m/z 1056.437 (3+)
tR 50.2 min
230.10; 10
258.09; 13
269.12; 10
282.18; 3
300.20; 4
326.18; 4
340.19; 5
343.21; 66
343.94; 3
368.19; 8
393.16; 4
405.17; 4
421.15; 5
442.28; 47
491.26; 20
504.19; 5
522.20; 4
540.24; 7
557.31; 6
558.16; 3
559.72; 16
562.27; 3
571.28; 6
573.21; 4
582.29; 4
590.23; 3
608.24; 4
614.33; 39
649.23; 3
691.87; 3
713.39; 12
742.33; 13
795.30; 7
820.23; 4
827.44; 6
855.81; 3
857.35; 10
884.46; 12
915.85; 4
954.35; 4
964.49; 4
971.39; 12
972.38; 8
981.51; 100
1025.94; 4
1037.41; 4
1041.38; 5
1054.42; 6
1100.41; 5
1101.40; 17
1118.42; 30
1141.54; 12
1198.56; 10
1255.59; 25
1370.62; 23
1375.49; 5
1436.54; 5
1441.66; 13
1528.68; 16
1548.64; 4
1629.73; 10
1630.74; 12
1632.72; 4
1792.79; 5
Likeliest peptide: APIEGNC(cam)DNM(ox)PC(cam)YTSADGGC(cam)PGNVGDVPAR - 0.99
Modifications: carbamidomethylation on C7, oxidation on M10, carbamidomethylation on C12 and carbamidomethylation on C20
Chemical formula: C126H195N39O49S4
Monoisotopic mass: 3166.2849 Da
Matched intensity: 82%
Bonds covered: 22 of 29
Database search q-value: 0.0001
Species: Entamoeba histolytica
Fragment matches: 230.10 [int(PC(cam)-CO)], 258.09 [int(PC(cam))], 269.12 [int(PGN)], 282.18 [b3], 326.18 [y3-NH3], 343.21 [y3], 368.19 [int(PGNV)], 421.15 [int(PC(cam)Y)], 442.28 [y4], 491.26 [y10++], 522.20 [int(PC(cam)YT)], 540.24 [int(PGNVGD)], 557.31 [y5], 562.27 [y11-H2O++], 571.28 [y11++], 582.29 [b6], 614.33 [y6], 713.39 [y7], 827.44 [y8], 857.35 [b8], 884.46 [y9], 954.35 [b9-NH3], 971.39 [b9], 981.51 [y10], 1054.42 [b10-CH4SO], 1100.41 [b10-H2O], 1101.40 [b10-NH3], 1118.42 [b10], 1141.54 [y11], 1198.56 [y12], 1255.59 [y13], 1370.62 [y14], 1441.66 [y15], 1528.68 [y16], 1548.64 [y29++], 1629.73 [y17], 1630.74 [y17 13C], 1792.79 [y18]

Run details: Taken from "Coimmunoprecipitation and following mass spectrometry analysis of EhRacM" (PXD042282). Source species: Entamoeba histolytica HM-1:IMSS. Sample conditions: strain: HM-1:IMSS; material: trophozoites; genotype: HA-EhRacM overexpression; treatment: DSP crosslinking; medium: BIS medium; extract: anti-HA co-immunoprecipitation eluate. Digestion enzyme: trypsin. Recorded on Orbitrap Fusion Lumos.